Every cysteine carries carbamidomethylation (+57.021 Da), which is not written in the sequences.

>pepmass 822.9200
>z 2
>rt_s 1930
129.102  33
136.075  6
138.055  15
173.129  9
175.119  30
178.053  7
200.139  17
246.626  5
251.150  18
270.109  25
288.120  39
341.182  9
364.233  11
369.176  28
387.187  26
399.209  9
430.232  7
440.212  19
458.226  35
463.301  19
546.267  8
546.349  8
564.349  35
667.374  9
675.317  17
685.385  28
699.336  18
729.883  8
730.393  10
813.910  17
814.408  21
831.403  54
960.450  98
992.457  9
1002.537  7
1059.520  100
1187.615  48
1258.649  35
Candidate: ADTVAKVQ(+0.98)GVEFSHR - 0.99
Monoisotopic mass: 1643.8267 Da
Precursor mass error: -0.8 ppm
Intensity explained: 75%
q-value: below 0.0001
Species: Homo sapiens
Order not fixed by the main ion series: A1-D2, G9-V10, E11-F12, S13-H14
Ions assigned:
y1 175.12
internal AK 200.14
b3-H2O 270.11
b3 288.12
b4-H2O 369.18
b4 387.19
y3 399.21
a5 430.23
b5-H2O 440.21
b5 458.23
b7-H2O 667.37
y5 675.32
b7 685.39
y13 2+ 729.88
precursor-H2O 2+ 813.91
precursor-NH3 2+ 814.41
y7 831.40
y8 960.45
y9 1059.52
y10 1187.62
y11 1258.65

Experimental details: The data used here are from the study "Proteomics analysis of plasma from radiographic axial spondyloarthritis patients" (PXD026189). Sample species: Homo sapiens. Experimental condition: material: depleted plasma; treatment: adalimumab; clinical group: axial spondyloarthritis, non-responder. Digestion protease: trypsin. Source instrument: Q Exactive HF.